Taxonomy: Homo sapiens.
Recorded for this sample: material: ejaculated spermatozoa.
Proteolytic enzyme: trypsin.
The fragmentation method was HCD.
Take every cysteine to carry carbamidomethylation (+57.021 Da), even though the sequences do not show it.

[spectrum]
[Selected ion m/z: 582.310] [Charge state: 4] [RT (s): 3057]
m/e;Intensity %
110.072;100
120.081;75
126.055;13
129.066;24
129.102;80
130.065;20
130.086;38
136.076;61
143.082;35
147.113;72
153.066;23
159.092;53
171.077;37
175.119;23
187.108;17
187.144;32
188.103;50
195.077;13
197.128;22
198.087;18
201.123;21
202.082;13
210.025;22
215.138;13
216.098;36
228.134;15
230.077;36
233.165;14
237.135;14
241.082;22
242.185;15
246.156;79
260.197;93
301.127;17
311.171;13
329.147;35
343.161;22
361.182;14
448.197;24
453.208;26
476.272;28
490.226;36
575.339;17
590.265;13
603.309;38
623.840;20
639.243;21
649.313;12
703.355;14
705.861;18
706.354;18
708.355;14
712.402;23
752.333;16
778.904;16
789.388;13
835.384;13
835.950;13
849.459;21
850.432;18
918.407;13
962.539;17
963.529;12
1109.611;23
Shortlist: {"NTLNDVLFYHFLHHVTDLK": 0.90}
Formula: C109H160N28O29; Theoretical neutral mass: 2325.1906 Da; Matched intensity: 62%; Measured neutral mass: 2325.211 Da
Fragment ions:
110.07 imm H
120.08 imm F
129.10 y(1)-H2O
130.09 y(1)-NH3
136.08 imm Y
147.11 y(1)
187.14 internal TL-CO
188.10 a(2)
197.13 internal TL-H2O
198.09 b(2)-H2O
201.12 internal VT
202.08 internal ND-CO
215.14 internal TL
216.10 b(2)
228.13 internal LN
230.08 internal ND
237.14 internal HV
242.19 y(2)-H2O
260.20 y(2)
301.13 internal YH
311.17 b(3)-H2O
329.15 internal NDV
343.16 internal LND
448.20 internal FYH
453.21 internal HVTD
476.27 y(4)
575.34 y(5)
623.84 y(10)^2+
712.40 y(6)
778.90 y(12)^2+
849.46 y(7)
962.54 y(8)
1109.61 y(9)